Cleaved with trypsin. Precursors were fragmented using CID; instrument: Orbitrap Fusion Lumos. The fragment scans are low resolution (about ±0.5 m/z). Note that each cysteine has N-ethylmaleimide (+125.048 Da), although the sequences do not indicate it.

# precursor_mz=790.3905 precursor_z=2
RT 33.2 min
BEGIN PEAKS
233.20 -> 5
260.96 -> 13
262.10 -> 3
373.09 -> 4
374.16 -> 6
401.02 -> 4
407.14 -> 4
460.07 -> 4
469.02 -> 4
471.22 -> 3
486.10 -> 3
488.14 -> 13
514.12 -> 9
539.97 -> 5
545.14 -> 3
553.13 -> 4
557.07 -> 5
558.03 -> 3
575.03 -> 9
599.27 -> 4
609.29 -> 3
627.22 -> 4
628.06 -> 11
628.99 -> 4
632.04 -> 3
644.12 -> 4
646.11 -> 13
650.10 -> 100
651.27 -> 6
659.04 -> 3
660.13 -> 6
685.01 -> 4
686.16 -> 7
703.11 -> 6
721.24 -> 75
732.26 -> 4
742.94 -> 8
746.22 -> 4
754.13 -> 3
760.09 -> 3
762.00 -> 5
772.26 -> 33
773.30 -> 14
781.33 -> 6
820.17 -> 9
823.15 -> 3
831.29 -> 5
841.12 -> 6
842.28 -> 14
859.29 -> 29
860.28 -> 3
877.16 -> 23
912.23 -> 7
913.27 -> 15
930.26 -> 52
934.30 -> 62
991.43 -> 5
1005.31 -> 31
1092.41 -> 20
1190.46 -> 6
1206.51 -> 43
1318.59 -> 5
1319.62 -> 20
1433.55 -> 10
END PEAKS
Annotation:
b2: 260.96
y3-NH3: 373.09
b3: 374.16
a4: 460.07
b4: 488.14
y4: 553.13
b5-H2O: 557.07
b5: 575.03
b6-H2O: 628.06
b6-H2O iso1: 628.99
b6: 646.11
y5: 650.10
y5 iso1: 651.27
y13²⁺: 660.13
b7-NH3: 686.16
y6: 721.24
a8: 732.26
b8: 760.09
precursor-H2O²⁺: 781.33
y7: 820.17
a9: 831.29
b9-NH3: 842.28
b9: 859.29
y8: 877.16
b10-H2O: 912.23
b10-NH3: 913.27
b10: 930.26
y9: 934.30
y10: 1005.31
y11: 1092.41
b12: 1190.46
y12: 1206.51
b13: 1318.59
y13: 1319.62
b14: 1433.55
Ranking: {"PYINSAGGVAPYQDK": "99%"}
Modified residues: none
Molecular formula: C71H106N18O23
Precursor error: -0.9 ppm
Explained intensity: 80%
Bond coverage: 13 of 14
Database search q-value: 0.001
Observed mass: 1578.766 Da